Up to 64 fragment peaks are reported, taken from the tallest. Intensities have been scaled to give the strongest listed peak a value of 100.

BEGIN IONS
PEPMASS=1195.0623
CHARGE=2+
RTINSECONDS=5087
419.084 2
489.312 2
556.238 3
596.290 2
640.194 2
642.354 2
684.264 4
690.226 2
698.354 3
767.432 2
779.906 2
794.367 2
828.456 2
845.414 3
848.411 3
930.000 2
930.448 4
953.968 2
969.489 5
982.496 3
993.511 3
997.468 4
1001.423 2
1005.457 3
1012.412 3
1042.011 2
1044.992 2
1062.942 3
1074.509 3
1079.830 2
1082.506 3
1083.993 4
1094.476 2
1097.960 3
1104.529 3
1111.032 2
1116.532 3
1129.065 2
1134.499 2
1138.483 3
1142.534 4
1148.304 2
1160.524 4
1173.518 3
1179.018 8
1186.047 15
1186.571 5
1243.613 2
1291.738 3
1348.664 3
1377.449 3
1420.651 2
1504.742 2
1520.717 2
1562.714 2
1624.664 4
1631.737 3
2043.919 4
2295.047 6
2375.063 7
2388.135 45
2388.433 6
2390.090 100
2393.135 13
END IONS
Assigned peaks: 642.35: y5, 1160.52: y11, 1420.65: y13 +M[Oxidation]L, 969.49: b10, 1116.53: b11 +M[Oxidation], 1504.74: b15, 1142.53: y11-H2O, 1186.57: precursor-NH3++
What it could be:
1. EAQASGLNVVM[Oxidation]LGM[Oxidation]AGADPEQLR	about even
Observed mass: 2388.110 Da

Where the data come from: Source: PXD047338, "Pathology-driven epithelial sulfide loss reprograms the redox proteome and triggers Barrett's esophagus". Derived from Homo sapiens. Experimental condition: material: esophageal biopsy. The digest was prepared with trypsin. Instrument | timsTOF Pro 2.